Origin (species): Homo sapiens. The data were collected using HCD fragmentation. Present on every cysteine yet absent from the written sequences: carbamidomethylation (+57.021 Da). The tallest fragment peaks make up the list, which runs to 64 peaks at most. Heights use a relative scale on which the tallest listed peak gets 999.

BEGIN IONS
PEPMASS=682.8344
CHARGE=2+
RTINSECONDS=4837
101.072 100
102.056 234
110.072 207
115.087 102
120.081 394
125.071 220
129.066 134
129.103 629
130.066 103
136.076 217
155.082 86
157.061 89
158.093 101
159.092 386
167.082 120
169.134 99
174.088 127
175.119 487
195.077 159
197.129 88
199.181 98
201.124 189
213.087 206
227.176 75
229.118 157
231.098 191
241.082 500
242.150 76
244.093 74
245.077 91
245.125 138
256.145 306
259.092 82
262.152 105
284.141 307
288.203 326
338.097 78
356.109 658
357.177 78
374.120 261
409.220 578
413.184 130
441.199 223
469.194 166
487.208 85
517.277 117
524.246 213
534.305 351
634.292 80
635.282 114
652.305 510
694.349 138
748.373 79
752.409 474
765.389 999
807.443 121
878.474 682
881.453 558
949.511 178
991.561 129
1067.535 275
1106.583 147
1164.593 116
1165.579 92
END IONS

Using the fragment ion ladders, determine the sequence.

The neutral mass is 1363.654 Da for the 2+ precursor at m/z 682.8344.

y series, read from the C-terminus, starting from water plus a proton (19.018):
y1 175.119: +156.101 = R
y2 262.152: +87.033 = S
y3 409.220: +147.068 = F
y4 524.246: +115.026 = D
y5 652.305: +128.059 = Q
y6 765.389: +113.084 = L/I
y7 878.474: +113.085 = L/I
y8 991.561: +113.087 = L/I
y9 1106.583: +115.022 = D
MH+ - last y ion: 258.08 = possibly E + E

b series read N-terminus first; origin at a proton (1.007):
b2 259.092: +258.085 = possibly E + E
b3 374.120: +115.028 = D
b4 487.208: +113.088 = L/I

What the steps support is {258.085}DLLLQDFSR; they leave the rest open. L is written for L/I.

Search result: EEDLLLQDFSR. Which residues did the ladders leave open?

The gap of 258.085 is EE, calculated 258.085.
Peptide mass: 1363.662 Da (calculated).

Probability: 90%
Fragment ions: [(175.119, "y1"), (262.152, "y2"), (409.220, "y3"), (524.246, "y4"), (652.305, "y5"), (765.389, "y6"), (878.474, "y7"), (991.561, "y8"), (1106.583, "y9"), (259.092, "b2"), (374.120, "b3"), (487.208, "b4"), (158.093, "y1-NH3"), (245.125, "y2-NH3"), (634.292, "y5-H2O"), (635.282, "y5-NH3"), (241.082, "b2-H2O"), (356.109, "b3-H2O"), (469.194, "b4-H2O"), (102.056, "a1"), (231.098, "a2"), (199.181, "internal LL-CO"), (201.124, "internal DL-CO"), (227.176, "internal LL"), (229.118, "internal DL"), (242.150, "internal LQ"), (244.093, "internal QD"), (245.077, "internal ED"), (357.177, "internal LQD"), (101.072, "imm Q"), (120.081, "imm F")]